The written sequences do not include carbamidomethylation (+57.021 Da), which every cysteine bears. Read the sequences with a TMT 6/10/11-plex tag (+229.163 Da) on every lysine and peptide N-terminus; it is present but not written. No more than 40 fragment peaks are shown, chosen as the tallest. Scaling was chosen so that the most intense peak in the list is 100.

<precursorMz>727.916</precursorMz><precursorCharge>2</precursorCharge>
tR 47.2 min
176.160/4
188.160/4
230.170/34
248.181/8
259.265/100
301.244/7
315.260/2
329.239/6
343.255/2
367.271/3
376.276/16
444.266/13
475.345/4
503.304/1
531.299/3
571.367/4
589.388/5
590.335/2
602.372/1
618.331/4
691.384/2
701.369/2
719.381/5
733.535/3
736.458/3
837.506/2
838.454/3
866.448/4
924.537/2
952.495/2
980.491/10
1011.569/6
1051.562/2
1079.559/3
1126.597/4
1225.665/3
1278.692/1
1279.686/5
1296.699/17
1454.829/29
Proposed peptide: VDSSTFNVK
Assignment confidence: almost certain, 99%
PTMs: only the fixed ones
Molecular formula: C59[13C]8H109N13[15N]2O20
Backbone bonds with an ion: 8 of 8
Protein: Large ribosomal subunit protein uL1 (rplA, Q06797)
Protein positions: 224-232
Order not shown by the fragments: none
Fragment ions: tag ion = 230.170, a(1) = 301.244, b(1) = 329.239, y(1) = 376.276, b(2) = 444.266, y(2) = 475.345, a(3) = 503.304, b(3) = 531.299, y(3) = 589.388, a(4) = 590.335, b(4) = 618.331, a(5) = 691.384, b(5)-H2O = 701.369, b(5) = 719.381, y(4) = 736.458, y(5) = 837.506, a(6) = 838.454, b(6) = 866.448, y(6) = 924.537, a(7) = 952.495, b(7) = 980.491, y(7) = 1011.569, a(8) = 1051.562, b(8) = 1079.559, y(8) = 1126.597, p = 1454.829

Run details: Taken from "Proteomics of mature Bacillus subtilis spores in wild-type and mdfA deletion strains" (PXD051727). Sample origin: Bacillus subtilis PY79. Recorded for this sample: strain: PY79; material: mature spores; extract: high pH reversed-phase peptide fraction; fraction: 5. Digested with trypsin. Mass spectrometer used: Orbitrap Fusion.